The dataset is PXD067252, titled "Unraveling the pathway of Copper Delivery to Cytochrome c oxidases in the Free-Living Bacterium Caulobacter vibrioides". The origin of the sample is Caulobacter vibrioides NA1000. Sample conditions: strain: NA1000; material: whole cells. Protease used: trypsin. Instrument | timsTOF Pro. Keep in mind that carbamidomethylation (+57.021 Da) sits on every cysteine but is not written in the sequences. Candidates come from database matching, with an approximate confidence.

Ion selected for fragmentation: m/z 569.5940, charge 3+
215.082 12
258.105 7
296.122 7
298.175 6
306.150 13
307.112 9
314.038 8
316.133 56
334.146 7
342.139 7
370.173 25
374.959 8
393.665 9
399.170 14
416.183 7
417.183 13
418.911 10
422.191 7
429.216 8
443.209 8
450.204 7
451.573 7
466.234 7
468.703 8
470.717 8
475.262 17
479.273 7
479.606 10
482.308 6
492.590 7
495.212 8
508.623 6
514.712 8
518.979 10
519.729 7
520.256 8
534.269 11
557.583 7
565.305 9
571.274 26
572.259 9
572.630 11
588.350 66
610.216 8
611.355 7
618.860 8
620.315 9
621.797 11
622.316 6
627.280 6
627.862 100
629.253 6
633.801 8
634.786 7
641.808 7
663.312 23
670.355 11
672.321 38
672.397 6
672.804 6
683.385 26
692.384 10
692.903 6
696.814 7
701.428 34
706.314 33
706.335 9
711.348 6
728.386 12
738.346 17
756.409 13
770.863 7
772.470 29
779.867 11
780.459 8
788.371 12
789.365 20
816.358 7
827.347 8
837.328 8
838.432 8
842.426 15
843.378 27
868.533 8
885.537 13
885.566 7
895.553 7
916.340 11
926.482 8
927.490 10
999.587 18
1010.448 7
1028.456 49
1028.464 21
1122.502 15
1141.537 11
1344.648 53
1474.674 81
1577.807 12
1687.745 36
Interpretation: MTMTTLGQHGDDMLR
P(correct): 99%
Modified residues: none
Molecular formula: C68H115N21O24S3
Calculated mass: 1705.7586 Da
Matched intensity: 24%
Source protein: D-xylose 1-dehydrogenase (CCNA_01345, A0A0H3C943)
Taxon: Caulobacter vibrioides
Precursor neutral mass: 1705.760 Da
Stretches of unproven order: G7-Q8, G10-D11, D12-R15
Identified fragments: [(215.082, "b2-H2O"), (422.191, "y7++"), (534.269, "y4"), (571.274, "y10++"), (621.797, "y11++"), (663.312, "y12-H2O++"), (672.321, "y12++"), (706.314, "y6"), (788.371, "y14++"), (843.378, "y7"), (1010.448, "y9-H2O"), (1028.456, "y9"), (1141.537, "y10"), (1474.674, "y13")]